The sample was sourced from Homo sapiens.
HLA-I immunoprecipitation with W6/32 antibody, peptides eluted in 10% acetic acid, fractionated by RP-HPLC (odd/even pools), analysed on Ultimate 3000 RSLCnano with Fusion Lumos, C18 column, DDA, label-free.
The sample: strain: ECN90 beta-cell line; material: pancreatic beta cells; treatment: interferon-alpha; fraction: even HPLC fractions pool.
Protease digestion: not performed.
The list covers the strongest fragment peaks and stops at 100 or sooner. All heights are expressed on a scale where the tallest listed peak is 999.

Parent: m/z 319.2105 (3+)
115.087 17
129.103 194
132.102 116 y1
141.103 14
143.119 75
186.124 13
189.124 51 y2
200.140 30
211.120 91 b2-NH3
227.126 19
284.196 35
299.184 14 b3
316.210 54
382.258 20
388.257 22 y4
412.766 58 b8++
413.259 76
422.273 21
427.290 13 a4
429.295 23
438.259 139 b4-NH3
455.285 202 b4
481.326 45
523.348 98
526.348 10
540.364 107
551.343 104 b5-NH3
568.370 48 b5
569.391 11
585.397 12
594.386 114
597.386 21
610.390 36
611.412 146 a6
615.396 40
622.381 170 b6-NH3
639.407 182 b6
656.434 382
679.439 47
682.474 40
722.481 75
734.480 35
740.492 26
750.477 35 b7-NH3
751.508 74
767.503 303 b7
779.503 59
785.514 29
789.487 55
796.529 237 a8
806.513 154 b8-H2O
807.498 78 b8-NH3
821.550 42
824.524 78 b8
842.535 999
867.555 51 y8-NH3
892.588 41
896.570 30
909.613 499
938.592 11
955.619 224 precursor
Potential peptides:
1) ARARIAKGL - near certain
Theoretical neutral mass: 954.6087 Da | Precursor mass error: +1.0 ppm | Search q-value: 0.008 | Protein: Large ribosomal subunit protein eL29 (RPL29, P47914) | Protein's organism: Homo sapiens | Neutral mass: 954.610 Da